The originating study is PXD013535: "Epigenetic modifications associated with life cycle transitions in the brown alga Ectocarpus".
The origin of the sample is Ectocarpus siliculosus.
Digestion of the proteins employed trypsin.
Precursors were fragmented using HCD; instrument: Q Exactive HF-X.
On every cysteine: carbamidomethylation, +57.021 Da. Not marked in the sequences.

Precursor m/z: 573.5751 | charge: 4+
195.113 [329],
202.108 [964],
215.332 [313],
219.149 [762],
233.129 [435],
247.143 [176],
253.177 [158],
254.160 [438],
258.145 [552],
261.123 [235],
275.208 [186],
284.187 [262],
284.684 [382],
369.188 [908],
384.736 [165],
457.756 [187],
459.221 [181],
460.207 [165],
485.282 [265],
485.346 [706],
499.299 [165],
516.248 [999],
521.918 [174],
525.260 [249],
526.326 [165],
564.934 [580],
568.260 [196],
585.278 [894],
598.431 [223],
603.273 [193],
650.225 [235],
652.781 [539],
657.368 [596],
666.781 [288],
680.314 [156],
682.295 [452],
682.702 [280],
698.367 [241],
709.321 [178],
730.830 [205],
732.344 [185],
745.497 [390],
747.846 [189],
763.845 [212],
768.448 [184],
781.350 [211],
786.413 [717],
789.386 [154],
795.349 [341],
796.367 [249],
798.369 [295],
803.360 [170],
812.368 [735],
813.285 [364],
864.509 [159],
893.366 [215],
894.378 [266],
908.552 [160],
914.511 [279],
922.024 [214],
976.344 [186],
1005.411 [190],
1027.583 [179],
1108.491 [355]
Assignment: VFTTDGGVKFIVLKEGTGPVAR (prob. 90%)
PTMs: none
Molecular formula: C105H171N27O30
Calculated mass: 2290.2685 Da
Precursor mass error: +1.2 ppm
Intensity explained: 18%
Bond coverage: 9 of 21
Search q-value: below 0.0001
Order not shown by the fragments: V1-F2, G6-V12, G16-T17, G18-V20, A21-R22
Labelled peaks: {"a2": 219.149, "y8": 786.413, "y7": 657.368, "b20^3": 682.702, "y9": 914.511, "y18^2": 922.024, "b6-H2O": 603.273, "y9^2": 457.756, "y10": 1027.583, "b2": 247.143, "y5": 499.299, "y17^2": 864.509}